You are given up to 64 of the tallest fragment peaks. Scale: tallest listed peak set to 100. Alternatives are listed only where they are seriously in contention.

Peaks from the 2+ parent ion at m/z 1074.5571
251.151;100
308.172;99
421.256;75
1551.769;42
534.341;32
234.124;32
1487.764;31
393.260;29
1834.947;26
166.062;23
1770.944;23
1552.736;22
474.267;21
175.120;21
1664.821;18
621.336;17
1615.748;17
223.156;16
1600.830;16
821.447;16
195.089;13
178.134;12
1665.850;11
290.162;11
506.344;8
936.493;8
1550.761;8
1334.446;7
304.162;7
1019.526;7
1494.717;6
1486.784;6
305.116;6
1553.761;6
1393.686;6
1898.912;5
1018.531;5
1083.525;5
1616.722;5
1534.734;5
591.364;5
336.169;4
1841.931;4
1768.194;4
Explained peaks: 175.12: y1 | 304.16: y2 | 474.27: y4 | 621.34: y5 | 821.45: y7 | 251.15: b2 | 308.17: b3 | 421.26: b4 | 534.34: b5 | 591.36: b6 | 1018.53: y9-CH4SO | 1550.76: y14-CH4SO | 290.16: b3-H2O | 223.16: a2 | 393.26: a4 | 506.34: a5 | 195.09: int. HG | 1019.53: y9-CH4SO M+1
Interpretation: LHGLIGTNM[+15.9949]IM[+15.9949]NSIFGLER, probability 99%
Modifications: oxidation on M9 and oxidation on M11; Chemical formula: C93H154N26O28S2; Bond coverage: 10 of 18; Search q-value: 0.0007; Protein match: Cyclic di-AMP receptor B (darB, O31698); Protein positions: 57-75; Organism: Bacillus subtilis

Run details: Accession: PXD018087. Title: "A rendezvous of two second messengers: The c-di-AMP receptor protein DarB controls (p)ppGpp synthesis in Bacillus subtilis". The sample was sourced from Bacillus subtilis subsp. subtilis str. 168. The sample: strain: 168; material: affinity pull-down eluate; extract: SDS-PAGE gel band, in-gel trypsin digest. The digesting enzyme was trypsin. Dissociation method: HCD.